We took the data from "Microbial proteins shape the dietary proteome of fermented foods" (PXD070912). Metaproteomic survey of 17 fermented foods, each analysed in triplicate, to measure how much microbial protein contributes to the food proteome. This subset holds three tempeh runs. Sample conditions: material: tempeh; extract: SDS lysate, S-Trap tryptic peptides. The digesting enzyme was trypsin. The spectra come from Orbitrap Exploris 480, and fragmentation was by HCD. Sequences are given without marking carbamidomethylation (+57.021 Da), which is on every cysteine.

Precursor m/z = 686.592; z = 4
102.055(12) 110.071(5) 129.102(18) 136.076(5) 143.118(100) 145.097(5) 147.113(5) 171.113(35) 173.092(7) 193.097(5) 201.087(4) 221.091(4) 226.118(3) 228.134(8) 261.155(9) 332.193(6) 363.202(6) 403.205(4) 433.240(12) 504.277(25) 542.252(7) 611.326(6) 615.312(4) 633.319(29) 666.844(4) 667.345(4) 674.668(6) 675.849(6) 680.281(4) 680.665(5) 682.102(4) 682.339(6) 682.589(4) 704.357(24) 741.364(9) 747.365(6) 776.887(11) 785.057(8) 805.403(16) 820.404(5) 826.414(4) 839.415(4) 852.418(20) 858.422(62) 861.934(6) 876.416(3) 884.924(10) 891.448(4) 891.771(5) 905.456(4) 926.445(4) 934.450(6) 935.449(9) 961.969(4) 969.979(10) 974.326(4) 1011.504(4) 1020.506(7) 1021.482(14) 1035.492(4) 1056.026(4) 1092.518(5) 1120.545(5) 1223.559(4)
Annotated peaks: 143.118: a2; 858.422: y24+++; 171.113: b2; 633.319: y6; 504.277: b5; 704.357: y7; 129.102: y1-H2O; 805.403: y8; 1021.482: y10; 433.240: y4; 102.055: imm E; 969.979: b18++; 261.155: y2; 785.057: y22+++; 228.134: b3; 173.092: int TA; 1020.506: b19++; 747.365: b21+++; 682.339: parent-NH3++++; 934.450: y9; 861.934: b16++; 332.193: y3; 1092.518: y11; 136.076: imm Y; 1120.545: b21++; 193.097: int GY-CO; 147.113: y1; 145.097: int TA-CO; 680.665: b19+++; 1056.026: b20++; 682.589: parent-NH3++++ M+1; 1223.559: y12; 905.456: b17++; 201.087: int AE; 839.415: y23+++; 615.312: y6-H2O; 891.448: y25+++; 221.091: int GY; 403.205: y8++; 1011.504: b19-H2O++; 826.414: b15++
Putative peptide: AVGYLSGKKEETKEMASETAEATANK [0.99]
Calculated mass: 2742.3382 Da; Matched intensity: 78%; Order not fixed by the main ion series: S6-E14